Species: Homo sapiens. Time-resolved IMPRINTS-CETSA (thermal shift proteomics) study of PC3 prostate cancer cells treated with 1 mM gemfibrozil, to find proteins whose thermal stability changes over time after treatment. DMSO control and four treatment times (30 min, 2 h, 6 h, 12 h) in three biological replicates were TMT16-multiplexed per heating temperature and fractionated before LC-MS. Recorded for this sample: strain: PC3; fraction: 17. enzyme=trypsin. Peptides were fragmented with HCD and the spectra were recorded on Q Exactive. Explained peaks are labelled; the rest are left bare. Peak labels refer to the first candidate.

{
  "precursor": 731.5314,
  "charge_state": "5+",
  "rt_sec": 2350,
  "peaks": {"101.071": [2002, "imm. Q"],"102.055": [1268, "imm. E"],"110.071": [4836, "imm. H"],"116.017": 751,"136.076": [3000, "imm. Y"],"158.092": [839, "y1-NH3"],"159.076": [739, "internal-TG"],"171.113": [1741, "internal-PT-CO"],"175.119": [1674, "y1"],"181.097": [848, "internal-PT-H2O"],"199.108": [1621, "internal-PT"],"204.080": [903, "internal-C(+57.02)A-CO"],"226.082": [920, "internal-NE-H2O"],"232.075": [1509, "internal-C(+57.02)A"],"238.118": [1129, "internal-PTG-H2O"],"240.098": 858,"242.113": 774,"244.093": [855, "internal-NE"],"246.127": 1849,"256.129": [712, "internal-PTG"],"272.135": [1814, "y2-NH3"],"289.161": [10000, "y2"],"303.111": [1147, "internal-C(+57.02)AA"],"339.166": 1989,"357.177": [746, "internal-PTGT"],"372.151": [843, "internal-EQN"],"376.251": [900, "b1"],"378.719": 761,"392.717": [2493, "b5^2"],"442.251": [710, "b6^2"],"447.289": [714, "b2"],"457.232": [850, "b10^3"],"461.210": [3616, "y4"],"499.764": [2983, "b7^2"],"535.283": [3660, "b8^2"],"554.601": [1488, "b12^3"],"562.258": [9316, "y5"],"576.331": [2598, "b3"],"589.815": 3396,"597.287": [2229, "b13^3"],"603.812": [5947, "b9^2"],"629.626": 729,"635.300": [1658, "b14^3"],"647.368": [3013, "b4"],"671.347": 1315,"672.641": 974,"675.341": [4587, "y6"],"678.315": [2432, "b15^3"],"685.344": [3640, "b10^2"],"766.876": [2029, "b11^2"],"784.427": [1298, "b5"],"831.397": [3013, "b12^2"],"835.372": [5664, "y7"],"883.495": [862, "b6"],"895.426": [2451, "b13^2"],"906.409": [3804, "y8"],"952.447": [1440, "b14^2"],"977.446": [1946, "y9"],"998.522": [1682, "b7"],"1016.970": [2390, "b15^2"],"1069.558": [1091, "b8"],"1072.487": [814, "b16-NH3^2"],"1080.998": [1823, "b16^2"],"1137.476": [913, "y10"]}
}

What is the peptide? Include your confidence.
(+304.21)-AAEAHVDAHYYEQNEQPTGTC(+57.02)AAC(+57.02)ITGDNR (0.99)